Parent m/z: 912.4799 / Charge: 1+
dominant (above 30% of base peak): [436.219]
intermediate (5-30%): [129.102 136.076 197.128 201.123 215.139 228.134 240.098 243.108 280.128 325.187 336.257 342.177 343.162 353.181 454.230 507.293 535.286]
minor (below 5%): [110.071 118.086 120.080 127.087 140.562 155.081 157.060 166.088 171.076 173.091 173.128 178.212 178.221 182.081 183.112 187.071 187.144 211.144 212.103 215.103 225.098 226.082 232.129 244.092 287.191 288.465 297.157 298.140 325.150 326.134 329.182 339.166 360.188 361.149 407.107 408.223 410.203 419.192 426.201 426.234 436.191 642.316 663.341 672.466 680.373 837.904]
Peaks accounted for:
118.086	y1 +V
232.129	y2 +N
360.188	y3 +Q
240.098	b2 +(pyro)-QQ
353.181	b3 +L
454.230	b4 +T
342.177	y3-H2O
436.219	b4-H2O
535.286	b5-H2O
663.341	b6-H2O
212.103	a2
325.187	a3
426.234	a4
173.128	int(TV-CO)
183.112	int(TV-H2O)
187.144	int(LT-CO)
197.128	int(LT-H2O)
201.123	int(TV)
215.139	int(LT)
228.134	int(VQ)
243.108	int(QN)
329.182	int(TVQ)
What it could be:
1. (pyro)-QQLTVQNV, probability 99%
PTMs: cyclisation to pyroglutamate on the N-terminus; Molecular formula: C39H65N11O14; Theoretical neutral mass: 911.4712 Da; Precursor mass error: +1.5 ppm; Explained intensity: 64%; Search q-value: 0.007; Measured neutral mass: 911.473 Da; Residues whose order the peaks leave open: Q1-Q2

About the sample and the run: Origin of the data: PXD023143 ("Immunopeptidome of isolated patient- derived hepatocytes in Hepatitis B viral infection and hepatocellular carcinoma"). Derived from Homo sapiens. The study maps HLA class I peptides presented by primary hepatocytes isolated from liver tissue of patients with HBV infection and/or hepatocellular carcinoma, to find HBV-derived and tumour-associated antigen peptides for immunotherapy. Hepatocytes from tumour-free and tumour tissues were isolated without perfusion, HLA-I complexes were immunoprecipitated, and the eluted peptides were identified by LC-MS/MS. Take into account that no protease digestion was applied to these peptides. MS/MS on Orbitrap Fusion Lumos, fragmentation by HCD.